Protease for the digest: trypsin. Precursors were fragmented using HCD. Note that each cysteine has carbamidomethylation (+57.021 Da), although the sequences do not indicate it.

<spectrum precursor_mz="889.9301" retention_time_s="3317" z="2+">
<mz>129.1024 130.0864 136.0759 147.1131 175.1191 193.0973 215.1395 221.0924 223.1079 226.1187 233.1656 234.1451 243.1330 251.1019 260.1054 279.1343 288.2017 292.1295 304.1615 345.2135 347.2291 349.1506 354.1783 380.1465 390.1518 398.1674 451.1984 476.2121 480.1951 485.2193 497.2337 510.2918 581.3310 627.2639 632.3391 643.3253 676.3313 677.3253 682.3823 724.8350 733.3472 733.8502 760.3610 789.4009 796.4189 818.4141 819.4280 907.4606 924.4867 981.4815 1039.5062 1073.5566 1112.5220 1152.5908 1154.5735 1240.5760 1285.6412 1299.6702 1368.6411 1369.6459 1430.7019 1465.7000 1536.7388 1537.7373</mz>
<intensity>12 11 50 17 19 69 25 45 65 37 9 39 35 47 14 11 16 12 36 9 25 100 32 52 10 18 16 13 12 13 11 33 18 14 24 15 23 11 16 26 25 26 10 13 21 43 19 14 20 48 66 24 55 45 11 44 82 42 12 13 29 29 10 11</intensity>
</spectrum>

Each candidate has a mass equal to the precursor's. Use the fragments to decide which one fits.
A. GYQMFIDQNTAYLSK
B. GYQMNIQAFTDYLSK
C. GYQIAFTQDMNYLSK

Answer A: GYQMFIDQNTAYLSK. Tally of matched b and y ions: 16 for A, 9 for B and 7 for C.

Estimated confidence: secure, 99%
Fragment matches: 129.1024 y1-H2O, 130.0864 y1-NH3, 136.0759 immonium Y, 147.1131 y1, 193.0973 a2, 221.0924 b2, 234.1451 y2, 347.2291 y3, 349.1506 b3, 480.1951 b4, 510.2918 y4, 581.3310 y5, 627.2639 b5, 682.3823 y6, 796.4189 y7, 907.4606 y8-NH3, 924.4867 y8, 1039.5062 y9, 1152.5908 y10, 1299.6702 y11, 1430.7019 y12
Another precursor seems to contribute: LEAPQQMYWNTELR, 2+, precursor 889.93. Ions: 175.1191 y1, 243.1330 b2, 288.2017 y2, 632.3391 y5, 818.4141 y6, 981.4815 y7, 1112.5220 y8, 1240.5760 y9, 1368.6411 y10, 1465.7000 y11, 1536.7388 y12